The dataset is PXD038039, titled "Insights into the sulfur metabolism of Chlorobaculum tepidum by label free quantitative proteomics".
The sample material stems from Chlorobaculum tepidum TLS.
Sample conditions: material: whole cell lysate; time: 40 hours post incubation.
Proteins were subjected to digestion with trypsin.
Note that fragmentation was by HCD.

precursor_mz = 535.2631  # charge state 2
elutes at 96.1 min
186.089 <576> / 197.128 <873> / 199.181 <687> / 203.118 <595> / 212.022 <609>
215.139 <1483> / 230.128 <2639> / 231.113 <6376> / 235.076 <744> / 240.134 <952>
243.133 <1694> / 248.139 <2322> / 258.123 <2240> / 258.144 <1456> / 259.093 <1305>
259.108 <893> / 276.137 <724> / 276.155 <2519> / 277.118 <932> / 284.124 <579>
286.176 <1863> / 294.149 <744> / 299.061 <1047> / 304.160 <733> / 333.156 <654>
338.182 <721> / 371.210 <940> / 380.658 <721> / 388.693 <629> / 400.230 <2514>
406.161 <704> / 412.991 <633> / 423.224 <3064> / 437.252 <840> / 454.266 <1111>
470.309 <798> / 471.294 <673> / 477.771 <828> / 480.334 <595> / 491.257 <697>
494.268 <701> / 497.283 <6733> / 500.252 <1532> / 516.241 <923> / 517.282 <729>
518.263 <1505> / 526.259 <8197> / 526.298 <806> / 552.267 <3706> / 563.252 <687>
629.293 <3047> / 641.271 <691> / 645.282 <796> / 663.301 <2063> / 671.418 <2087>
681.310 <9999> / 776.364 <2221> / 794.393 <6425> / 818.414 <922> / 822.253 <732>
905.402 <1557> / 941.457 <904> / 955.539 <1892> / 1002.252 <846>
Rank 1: QFIEEFEK (prob. 99%)
PTMs: none | Elemental formula: C50H72N10O16 | Monoisotopic mass: 1068.5128 Da | Bonds covered: 6 of 7 | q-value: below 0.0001 | Protein: C_GCAxxG_C_C family protein (CT0642, Q8KEP4) | Organism: Chlorobaculum tepidum | Precursor neutral mass: 1068.512 Da | Order not shown by the fragments: E7-K8
Matched peaks:
* 215.139 = internal IE-CO
* 243.133 = internal IE
* 248.139 = a2
* 258.123 = b2-H2O
* 258.144 = y2-H2O
* 259.093 = internal EE
* 259.108 = b2-NH3
* 276.137 = b2
* 276.155 = y2
* 277.118 = internal EF
* 371.210 = b3-H2O
* 388.693 = y6-H2O++
* 406.161 = internal EEF
* 423.224 = y3
* 500.252 = b4-H2O
* 518.263 = b4
* 526.259 = precursor-H2O++
* 552.267 = y4
* 629.293 = b5-H2O
* 663.301 = y5-H2O
* 681.310 = y5
* 776.364 = b6-H2O
* 794.393 = y6
* 905.402 = b7-H2O
* 941.457 = y7